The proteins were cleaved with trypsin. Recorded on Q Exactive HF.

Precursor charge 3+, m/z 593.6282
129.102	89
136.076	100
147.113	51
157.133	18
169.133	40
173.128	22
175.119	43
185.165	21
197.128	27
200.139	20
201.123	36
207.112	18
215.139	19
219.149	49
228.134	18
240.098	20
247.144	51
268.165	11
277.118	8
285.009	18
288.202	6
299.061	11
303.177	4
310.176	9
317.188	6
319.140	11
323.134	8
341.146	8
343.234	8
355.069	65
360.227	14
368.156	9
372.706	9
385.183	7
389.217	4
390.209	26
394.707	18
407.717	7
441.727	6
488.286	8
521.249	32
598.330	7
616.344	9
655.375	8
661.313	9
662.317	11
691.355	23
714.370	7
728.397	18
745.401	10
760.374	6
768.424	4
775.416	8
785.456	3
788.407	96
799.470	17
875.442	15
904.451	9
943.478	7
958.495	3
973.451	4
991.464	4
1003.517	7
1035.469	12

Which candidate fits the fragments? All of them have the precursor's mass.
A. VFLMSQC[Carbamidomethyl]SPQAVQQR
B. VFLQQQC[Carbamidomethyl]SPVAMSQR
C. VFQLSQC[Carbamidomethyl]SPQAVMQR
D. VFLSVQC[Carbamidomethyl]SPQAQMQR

VFLQQQC[Carbamidomethyl]SPVAMSQR, choice B.

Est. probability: 0.99
Interpreted peaks: y1+ at 175.12 | y2+ at 303.18 | y3+ at 390.21 | y4+ at 521.25 | y6+ at 691.36 | y7+ at 788.41 | y7++ at 394.71 | y8+ at 875.44 | y9+ at 1035.47 | b2+ at 247.14 | b3+ at 360.23 | b4+ at 488.29 | b5+ at 616.34 | b8+ at 991.46 | b5-H2O+ at 598.33 | b8-H2O+ at 973.45 | a2+ at 219.15 | internal PVA at 268.17 | internal QQQ at 385.18 | internal FLQ at 389.22